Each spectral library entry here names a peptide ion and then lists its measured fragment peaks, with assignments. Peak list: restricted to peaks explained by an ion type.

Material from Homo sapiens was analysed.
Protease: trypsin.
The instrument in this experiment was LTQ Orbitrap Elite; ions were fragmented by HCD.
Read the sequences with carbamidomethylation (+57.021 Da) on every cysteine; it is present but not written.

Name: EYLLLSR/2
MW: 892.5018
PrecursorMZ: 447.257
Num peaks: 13
136.075 47 immonium Y
173.129 19 LS-CO internal
175.118 52 y1
201.124 22 LS internal
245.123 14 y2-NH3
262.150 29 y2
265.117 49 a2
293.113 19 b2
375.235 76 y3
388.182 13 b3-H2O
488.318 100 y4
601.404 81 y5
632.365 49 b5
Assignment confidence: 0.99

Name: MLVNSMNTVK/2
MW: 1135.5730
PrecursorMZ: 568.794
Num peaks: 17
129.102 24 y1-H2O
130.086 22 y1-NH3
147.113 22 y1
217.137 100 a2
245.132 39 b2
246.180 4 y2
333.122 3 NSM internal
347.228 7 y3
461.276 9 y4
592.309 6 y5
679.343 14 y6
775.374 5 y7-H2O
776.361 8 y7-NH3
793.387 44 y7
875.432 5 y8-NH3
892.456 45 y8
1005.533 10 y9
Assignment confidence: 0.99